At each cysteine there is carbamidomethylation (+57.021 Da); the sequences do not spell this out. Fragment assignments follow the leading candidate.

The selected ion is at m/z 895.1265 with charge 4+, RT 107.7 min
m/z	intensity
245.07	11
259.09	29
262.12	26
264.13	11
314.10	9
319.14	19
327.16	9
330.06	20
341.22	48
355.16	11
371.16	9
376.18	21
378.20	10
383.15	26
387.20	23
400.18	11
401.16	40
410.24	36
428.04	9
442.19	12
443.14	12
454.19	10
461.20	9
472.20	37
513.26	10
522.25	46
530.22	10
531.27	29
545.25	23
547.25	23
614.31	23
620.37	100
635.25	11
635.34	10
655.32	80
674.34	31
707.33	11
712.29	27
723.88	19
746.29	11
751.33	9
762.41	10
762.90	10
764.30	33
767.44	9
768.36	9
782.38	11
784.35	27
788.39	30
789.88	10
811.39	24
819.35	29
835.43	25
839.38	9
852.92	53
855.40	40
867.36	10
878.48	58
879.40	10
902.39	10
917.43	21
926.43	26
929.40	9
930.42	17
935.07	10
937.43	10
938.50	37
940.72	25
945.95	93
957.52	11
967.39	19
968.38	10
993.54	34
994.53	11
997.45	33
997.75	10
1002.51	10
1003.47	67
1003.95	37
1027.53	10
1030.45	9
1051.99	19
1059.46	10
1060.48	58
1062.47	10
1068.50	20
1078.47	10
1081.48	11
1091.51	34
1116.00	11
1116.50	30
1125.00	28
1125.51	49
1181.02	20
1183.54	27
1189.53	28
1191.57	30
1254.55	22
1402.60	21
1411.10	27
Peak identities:
y4	378.20
y6 +GS	522.25
y7 +I	635.34
y9 +DE	879.40
y12 +PSK	1191.57
y13^2+ +R	674.34
y14^2+ +V	723.88
y15^2+ +E	788.39
y16^2+ +E	852.92
y17^2+ +E	917.43
y18^2+ +G	945.95
y19^2+ +D	1003.47
y20^2+ +N	1060.48
y20^3+	707.33
y21^2+ +E	1125.00
y22^2+ +E	1189.53
y25^3+ +S(ph)EE	935.07
b3 +DLF	376.18
b5 +NG	547.25
y18-17^2+	937.43
y20-17^2+	1051.99
y21-18^2+	1116.00
y21-17^2+	1116.50
y22-17^2+	1181.02
b5-17	530.22
int(FNG)	319.14
int(NGLD)	400.18
y21^2+ isotope	1125.51
Best match: DLFNGLDS(ph)EEEENDGEEEVRPSKDEIGSSSGK
Posterior probability: 0.99
Modified residues: phosphorylation on S8
Monoisotopic mass: 3576.4901 Da
Precursor mass error: -3.7 ppm
Matched intensity: 34%
Bonds covered: 18 of 31
Precursor neutral mass: 3576.477 Da

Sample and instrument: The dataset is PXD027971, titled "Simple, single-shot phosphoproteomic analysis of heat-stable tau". Species in the dataset: Macaca mulatta and Rattus norvegicus. Protease: trypsin. Measurements were performed with Q Exactive as the instrument.